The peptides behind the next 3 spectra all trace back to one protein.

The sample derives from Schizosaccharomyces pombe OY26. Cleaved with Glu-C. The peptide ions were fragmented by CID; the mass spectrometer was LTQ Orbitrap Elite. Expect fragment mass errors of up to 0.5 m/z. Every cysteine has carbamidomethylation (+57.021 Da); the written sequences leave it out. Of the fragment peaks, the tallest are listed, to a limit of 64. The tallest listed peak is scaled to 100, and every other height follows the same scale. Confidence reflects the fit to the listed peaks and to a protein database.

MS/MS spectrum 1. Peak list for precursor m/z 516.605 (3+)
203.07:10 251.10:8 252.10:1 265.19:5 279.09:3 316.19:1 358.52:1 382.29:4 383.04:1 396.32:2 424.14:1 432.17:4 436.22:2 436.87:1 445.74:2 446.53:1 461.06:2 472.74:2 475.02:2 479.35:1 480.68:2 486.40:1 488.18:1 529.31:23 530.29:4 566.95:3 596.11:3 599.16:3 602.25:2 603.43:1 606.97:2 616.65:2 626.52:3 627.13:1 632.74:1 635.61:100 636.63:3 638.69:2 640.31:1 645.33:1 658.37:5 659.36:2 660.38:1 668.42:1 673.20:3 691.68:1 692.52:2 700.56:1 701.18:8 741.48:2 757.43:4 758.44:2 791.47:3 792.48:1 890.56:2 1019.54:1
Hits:
* FMGSRIVVEPARGE: very high, 99%
Peaks accounted for: y12^2 = 635.61 | y5 = 529.31 | b4-H2O^2 = 203.07 | y13^2 or b13^2 = 701.18 | a2 = 251.10 | y6 = 658.37 | y5^2 = 265.19 | y5 iso1 = 530.29 | y4 = 432.17 | y7 = 757.43 | b2 = 279.09 | b7 = 791.47 | y12-H2O^2 = 626.52 | b7^2 = 396.32 | b8 = 890.56 | y6 iso1 = 659.36 | y7 iso1 = 758.44 | b9 = 1019.54 | b7 iso1 = 792.48

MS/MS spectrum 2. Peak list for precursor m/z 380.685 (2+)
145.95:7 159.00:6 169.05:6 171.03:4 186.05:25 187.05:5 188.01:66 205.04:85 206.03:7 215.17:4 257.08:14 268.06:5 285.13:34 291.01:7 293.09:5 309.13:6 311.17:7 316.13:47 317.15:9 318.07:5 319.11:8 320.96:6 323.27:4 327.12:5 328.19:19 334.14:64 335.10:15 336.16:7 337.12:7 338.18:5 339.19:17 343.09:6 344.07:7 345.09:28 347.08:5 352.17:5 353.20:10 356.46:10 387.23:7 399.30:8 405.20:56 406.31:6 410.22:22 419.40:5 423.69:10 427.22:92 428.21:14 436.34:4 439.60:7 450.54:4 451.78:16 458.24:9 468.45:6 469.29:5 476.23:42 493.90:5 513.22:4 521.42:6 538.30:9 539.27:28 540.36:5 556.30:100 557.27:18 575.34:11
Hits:
* GQVAAEW: very high, 99%
Peaks accounted for: b6 = 556.30 | b5 = 427.22 | y1 = 205.04 | y2 = 334.14 | y3 = 405.20 | y4 = 476.23 | b3 = 285.13 | b6-NH3 = 539.27 | b2 = 186.05 | b5-NH3 = 410.22 | a4 = 328.19 | b4-NH3 = 339.19 | a3 = 257.08 | b5 iso1 = 428.21 | y5 = 575.34 | y4-H2O = 458.24 | b6-H2O = 538.30 | y3 iso1 = 406.31 | imm W = 159.00 | b2-NH3 = 169.05 | b3-NH3 = 268.06 | b6-NH3 iso1 = 540.36

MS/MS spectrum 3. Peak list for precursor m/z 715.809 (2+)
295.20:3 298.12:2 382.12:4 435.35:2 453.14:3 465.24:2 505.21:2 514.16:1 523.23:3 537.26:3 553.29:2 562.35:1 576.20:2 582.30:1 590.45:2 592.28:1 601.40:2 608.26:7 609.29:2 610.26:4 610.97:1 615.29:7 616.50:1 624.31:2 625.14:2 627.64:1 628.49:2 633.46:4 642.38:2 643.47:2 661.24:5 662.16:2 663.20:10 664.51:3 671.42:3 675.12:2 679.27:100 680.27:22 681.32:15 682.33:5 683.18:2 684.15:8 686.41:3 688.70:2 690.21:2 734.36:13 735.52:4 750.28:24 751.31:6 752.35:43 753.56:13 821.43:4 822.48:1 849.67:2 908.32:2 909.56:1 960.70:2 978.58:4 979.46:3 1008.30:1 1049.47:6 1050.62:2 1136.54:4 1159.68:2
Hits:
* GSKSYSAAPEASM(ox)E: very high, 99%
Peaks accounted for: y6 = 679.27 | b8 = 752.35 | y7 = 750.28 | y6 iso1 = 680.27 | b7 = 681.32 | b8-H2O = 734.36 | b7-H2O = 663.20 | b11 = 1049.47 | y7 iso1 = 751.31 | y6-H2O = 661.24 | b7 iso1 = 682.33 | y3 = 382.12 | b6 = 610.26 | b8-H2O iso1 = 735.52 | b10 = 978.58 | b12 = 1136.54 | b5 = 523.23 | b10 iso1 = 979.46 | y4 = 453.14 | y2 = 295.20 | y9 = 908.32 | b11 iso1 = 1050.62 | y6-H2O iso1 = 662.16

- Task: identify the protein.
  Pre-mRNA-splicing factor srp2 (srp2, P78814).

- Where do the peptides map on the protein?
  FMGSRIVVEPARGE (62-75), GSKSYSAAPEASME (313-326), GQVAAEW (359-365).

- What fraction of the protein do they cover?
  A total of 35 of 365 residues (10%).